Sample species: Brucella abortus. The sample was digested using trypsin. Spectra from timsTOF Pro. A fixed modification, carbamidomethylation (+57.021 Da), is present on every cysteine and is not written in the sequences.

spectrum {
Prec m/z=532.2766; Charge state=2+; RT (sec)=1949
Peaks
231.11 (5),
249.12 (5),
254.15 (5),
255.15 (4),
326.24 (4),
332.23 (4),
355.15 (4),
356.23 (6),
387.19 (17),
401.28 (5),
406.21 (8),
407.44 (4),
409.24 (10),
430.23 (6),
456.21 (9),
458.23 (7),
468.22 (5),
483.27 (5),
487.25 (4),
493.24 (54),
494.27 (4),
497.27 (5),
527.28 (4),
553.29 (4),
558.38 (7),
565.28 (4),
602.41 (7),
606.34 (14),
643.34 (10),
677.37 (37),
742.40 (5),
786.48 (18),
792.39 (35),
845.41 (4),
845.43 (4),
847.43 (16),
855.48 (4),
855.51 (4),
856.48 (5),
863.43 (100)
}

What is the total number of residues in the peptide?
10 residues in total.

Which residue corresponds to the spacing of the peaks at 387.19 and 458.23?
Delta = 71.04; match: alanine (A) (residue mass 71.04).

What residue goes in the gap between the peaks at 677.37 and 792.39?
The residue matching the gap of 115.02 is aspartate (D), residue mass 115.03.

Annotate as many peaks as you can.
406.21 y3 +CVK, 493.24 y4 +S, 606.34 y5 +L, 677.37 y6 +A, 792.39 y7 +D, 863.43 y8 +A, 387.19 b4, 458.23 b5 +A, 845.41 y8-H2O, 254.15 b3-H2O, 553.29 b6-H2O, 430.23 a5

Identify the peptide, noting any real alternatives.
SLADALSCVK (confidence 0.99)

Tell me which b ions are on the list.
b4 and b5.

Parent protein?
ATP phosphoribosyltransferase regulatory subunit (hisZ, Q579Q7), residues 123 to 132.

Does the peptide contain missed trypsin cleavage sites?
Zero missed sites.

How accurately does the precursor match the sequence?
Expected m/z 532.2762; deviation +0.7 ppm.